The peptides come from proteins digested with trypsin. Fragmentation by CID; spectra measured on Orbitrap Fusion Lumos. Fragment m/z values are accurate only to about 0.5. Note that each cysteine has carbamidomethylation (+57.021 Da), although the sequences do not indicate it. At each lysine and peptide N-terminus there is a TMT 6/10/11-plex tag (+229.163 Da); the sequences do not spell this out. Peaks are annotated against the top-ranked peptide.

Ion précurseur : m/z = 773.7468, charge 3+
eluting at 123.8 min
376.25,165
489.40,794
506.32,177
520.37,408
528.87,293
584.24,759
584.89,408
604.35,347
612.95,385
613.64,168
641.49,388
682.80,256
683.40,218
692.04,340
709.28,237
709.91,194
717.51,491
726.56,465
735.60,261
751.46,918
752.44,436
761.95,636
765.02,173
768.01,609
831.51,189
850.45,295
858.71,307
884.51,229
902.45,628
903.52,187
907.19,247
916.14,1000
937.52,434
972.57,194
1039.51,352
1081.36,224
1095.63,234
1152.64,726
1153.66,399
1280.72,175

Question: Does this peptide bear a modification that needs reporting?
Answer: Negative.

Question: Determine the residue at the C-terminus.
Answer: Lysine, K.

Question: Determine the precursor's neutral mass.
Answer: 2318.219 Da, calculated as (m/z − 1.00728) × 3.

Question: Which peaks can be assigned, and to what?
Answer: [(376.25, "y(1)"), (489.40, "y(2)"), (520.37, "b(8) 2+"), (584.24, "b(9) 2+"), (604.35, "y(3)"), (612.95, "b(10) 2+"), (641.49, "b(11) 2+"), (682.80, "b(12)-H2O 2+"), (692.04, "b(12) 2+"), (709.28, "y(11) 2+"), (735.60, "b(13) 2+"), (751.46, "y(4)"), (752.44, "y(4) M+1"), (768.01, "parent-H2O 3+"), (831.51, "b(6)"), (850.45, "y(5)"), (858.71, "b(15) 2+"), (884.51, "b(7)-H2O"), (902.45, "b(7)"), (903.52, "b(7) M+1"), (907.19, "b(16)-H2O 2+"), (916.14, "b(16) 2+"), (937.52, "y(6)"), (972.57, "b(17) 2+"), (1039.51, "b(8)"), (1095.63, "y(8)"), (1152.64, "y(9)"), (1153.66, "y(9) M+1"), (1280.72, "y(10)")]

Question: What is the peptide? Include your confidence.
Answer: EASVQSAHQGGTSVFDLK
Est. probability: 0.99
Alternative assignments: none close

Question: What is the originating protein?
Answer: Solute carrier family 22 member 18 (Slc67a1, Q6AY78), residues 200 to 217; number of other genes with the same peptide: 1.

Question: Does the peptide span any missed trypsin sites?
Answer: Missed sites: 0.